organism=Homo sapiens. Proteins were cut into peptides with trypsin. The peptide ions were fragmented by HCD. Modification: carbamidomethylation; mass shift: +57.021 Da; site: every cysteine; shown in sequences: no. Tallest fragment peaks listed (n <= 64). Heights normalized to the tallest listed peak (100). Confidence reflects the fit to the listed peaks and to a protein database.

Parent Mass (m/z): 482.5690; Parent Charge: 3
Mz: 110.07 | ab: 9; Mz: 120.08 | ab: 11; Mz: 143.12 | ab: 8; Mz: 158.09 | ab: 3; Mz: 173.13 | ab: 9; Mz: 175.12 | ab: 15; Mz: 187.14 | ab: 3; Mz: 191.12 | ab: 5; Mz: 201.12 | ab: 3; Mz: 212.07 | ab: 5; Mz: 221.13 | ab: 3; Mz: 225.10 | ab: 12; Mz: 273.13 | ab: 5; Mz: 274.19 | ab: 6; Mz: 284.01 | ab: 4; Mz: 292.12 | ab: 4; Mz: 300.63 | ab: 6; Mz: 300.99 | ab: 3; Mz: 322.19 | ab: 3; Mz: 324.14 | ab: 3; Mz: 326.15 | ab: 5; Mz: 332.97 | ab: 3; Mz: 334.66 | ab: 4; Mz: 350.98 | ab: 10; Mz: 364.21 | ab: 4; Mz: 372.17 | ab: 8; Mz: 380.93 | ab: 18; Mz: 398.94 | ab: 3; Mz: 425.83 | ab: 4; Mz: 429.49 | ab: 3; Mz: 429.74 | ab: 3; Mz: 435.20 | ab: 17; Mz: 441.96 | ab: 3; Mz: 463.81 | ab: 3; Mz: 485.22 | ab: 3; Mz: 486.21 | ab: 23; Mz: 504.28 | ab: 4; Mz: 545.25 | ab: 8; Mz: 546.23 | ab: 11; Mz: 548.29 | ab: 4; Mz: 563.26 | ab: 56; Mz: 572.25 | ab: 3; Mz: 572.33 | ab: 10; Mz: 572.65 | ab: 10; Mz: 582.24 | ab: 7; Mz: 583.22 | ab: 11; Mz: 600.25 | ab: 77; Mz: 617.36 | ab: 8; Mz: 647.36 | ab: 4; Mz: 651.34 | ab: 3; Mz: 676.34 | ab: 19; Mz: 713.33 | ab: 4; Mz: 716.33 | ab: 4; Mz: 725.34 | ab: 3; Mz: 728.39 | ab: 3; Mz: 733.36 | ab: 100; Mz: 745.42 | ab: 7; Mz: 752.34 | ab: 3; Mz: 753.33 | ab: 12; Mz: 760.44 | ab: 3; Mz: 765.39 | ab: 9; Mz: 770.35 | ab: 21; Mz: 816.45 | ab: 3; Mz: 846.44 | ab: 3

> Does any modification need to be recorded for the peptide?
Yes, it has deamidation on Q9.

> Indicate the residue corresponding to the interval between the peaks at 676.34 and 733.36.
Taking the difference yields 57.02, in agreement with glycine (G), residue mass 57.02.

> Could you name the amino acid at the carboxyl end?
It is arginine (R).

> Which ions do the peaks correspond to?
175.12 y1, 274.19 y2, 563.26 y4, 676.34 y5, 733.36 y6, 846.44 y7, 225.10 b2, 372.17 b3, 486.21 b4, 600.25 b5, 300.63 b5^2+, 713.33 b6, 770.35 b7, 158.09 y1-NH3, 545.25 y4-H2O, 546.23 y4-NH3, 716.33 y6-NH3, 582.24 b5-H2O, 583.22 b5-NH3, 292.12 b5-NH3^2+, 752.34 b7-H2O, 753.33 b7-NH3, 110.07 imm(H), 120.08 imm(F)

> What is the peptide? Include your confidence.
HSFNNLGIQ[+0.9840]CVR
Certainty: very strong
Next best: none found

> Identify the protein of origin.
Transcription factor RelB (RELB, Q01201), residues 220 to 231.

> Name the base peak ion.
m/z 733.36 corresponds to y6, i.e. the last 6 residues (GIQCVR), charge 1+.

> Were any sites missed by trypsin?
Missed cleavages: none.

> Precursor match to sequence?
Theoretical m/z 482.5700; mass error -2.0 ppm.